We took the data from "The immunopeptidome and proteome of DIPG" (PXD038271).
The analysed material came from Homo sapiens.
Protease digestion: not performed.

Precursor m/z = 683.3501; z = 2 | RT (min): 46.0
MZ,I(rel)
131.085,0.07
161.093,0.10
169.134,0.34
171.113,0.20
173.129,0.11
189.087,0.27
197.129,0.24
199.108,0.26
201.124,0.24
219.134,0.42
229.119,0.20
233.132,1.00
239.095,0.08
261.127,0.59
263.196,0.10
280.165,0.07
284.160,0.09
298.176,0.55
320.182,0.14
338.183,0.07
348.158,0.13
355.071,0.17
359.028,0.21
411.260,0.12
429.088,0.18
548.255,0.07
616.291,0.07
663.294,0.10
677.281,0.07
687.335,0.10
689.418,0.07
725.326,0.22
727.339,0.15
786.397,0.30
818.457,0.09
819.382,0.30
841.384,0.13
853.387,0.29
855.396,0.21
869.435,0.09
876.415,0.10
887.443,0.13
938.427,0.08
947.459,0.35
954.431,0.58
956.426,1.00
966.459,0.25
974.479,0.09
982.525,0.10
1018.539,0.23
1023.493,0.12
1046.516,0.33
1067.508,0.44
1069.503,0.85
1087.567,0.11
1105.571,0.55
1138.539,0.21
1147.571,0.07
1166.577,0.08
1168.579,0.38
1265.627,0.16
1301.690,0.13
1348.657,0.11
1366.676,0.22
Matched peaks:
mz,ion
197.129,b2-CH4SO
201.124,y2-H2O
219.134,y2
233.132,a2
261.127,b2
284.160,b3-CH4SO
320.182,y3
348.158,b3
677.281,b6
689.418,y7
818.457,y8
876.415,b8
947.459,b9
982.525,b10-CH4SO
1018.539,y10
1046.516,b10
1087.567,y11-H2O
1105.571,y11
1147.571,b11
Interpretation: M(ox)LSAEEKAAVTSL
Probability: 99%
Modifications: oxidation on M1 | Chemical formula: C57H100N14O22S | Precursor mass error: -0.1 ppm | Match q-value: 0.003 | Protein's organism: Bos taurus | Precursor neutral mass: 1364.686 Da | Order not fixed by the main ion series: M1-L2, A4-E5, K7-A8, S12-L13